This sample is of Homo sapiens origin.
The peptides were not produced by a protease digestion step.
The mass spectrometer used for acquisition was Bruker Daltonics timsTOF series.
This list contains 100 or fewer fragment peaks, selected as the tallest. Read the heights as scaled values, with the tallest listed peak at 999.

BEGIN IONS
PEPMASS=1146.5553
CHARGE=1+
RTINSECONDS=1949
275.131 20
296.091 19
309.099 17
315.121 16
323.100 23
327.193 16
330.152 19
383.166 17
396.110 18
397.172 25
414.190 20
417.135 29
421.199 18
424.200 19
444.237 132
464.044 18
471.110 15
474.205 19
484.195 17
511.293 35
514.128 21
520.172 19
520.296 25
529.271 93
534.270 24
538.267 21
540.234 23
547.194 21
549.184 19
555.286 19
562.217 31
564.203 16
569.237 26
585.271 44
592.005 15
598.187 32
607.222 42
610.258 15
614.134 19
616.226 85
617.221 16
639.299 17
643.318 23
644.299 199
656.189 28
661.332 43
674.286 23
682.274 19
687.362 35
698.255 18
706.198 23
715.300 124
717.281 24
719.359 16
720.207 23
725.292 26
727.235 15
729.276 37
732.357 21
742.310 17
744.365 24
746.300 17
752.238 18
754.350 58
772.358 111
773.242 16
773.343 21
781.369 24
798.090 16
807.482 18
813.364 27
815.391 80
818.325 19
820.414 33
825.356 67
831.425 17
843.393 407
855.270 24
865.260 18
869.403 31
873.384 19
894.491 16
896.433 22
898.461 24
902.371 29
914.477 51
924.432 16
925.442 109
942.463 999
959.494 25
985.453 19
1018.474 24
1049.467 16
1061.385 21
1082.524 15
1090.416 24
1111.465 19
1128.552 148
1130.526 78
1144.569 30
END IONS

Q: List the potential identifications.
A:
#1 KVWDDQAVW | 0.99

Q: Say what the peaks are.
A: int DQAV (414.190), int WDD (417.135), b4+ (529.271), b5+ (644.299), y6-H2O+ (715.300), a6+ (744.365), b6-H2O+ (754.350), b6+ (772.358), a7+ (815.391), b7+ (843.393), a8+ (914.477), b8-NH3+ (925.442), b8+ (942.463)

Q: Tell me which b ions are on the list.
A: b4, b5, b6, b7 and b8.

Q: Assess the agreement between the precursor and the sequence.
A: theoretical_mz=1146.5578; error=-2.2 ppm.